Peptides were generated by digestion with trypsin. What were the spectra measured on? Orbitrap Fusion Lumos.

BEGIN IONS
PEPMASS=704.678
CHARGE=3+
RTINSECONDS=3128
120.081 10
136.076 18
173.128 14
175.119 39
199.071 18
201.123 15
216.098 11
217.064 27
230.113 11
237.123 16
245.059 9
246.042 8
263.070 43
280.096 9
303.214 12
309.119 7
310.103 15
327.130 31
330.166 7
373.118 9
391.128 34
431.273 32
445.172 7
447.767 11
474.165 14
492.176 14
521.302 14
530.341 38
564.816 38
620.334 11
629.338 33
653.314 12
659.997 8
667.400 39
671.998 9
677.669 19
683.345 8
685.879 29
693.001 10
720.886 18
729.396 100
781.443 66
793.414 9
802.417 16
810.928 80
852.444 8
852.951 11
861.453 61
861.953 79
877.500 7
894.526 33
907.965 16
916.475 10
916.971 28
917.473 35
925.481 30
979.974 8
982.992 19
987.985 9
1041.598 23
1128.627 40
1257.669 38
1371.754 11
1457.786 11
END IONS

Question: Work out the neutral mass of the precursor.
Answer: The value is 2111.012 Da, the product of (m/z − 1.00728) and 3.

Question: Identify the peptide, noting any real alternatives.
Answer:
1. M(+15.99)DQTYSLESFLNHVQKR, almost certain, 99%

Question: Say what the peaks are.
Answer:
120.081  imm F
136.076  imm Y
173.128  internal SL-CO
175.119  y1
199.071  b2-CH4SO
201.123  internal SL
230.113  internal QT
245.059  b2-H2O
263.070  b2
303.214  y2
327.130  b3-CH4SO
330.166  internal SLE
373.118  b3-H2O
391.128  b3
431.273  y3
447.767  y7++
474.165  b4-H2O
492.176  b4
521.302  y8++
530.341  y4
564.816  y9++
620.334  y10-H2O++
629.338  y10++
667.400  y5
683.345  p-CH4SO+++
685.879  y11++
720.886  y12-NH3++
729.396  y12++
781.443  y6
802.417  y13-NH3++
810.928  y13++
852.444  y14-H2O++
852.951  y14-H2O++ isotope
861.453  y14++
861.953  y14++ isotope
877.500  y7-NH3
894.526  y7
916.475  y15-H2O++
916.971  y15-NH3++
917.473  y15-NH3++ isotope
925.481  y15++
982.992  y16++
1041.598  y8
1128.627  y9
1257.669  y10
1457.786  y12

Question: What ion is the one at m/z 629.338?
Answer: At m/z 629.338 the ion is y10++, which denotes the last 10 residues (ESFLNHVQKR), charge 2+.

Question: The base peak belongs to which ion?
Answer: m/z: 729.396 | Ion: y12++ | Description: the last 12 residues (SLESFLNHVQKR), charge 2+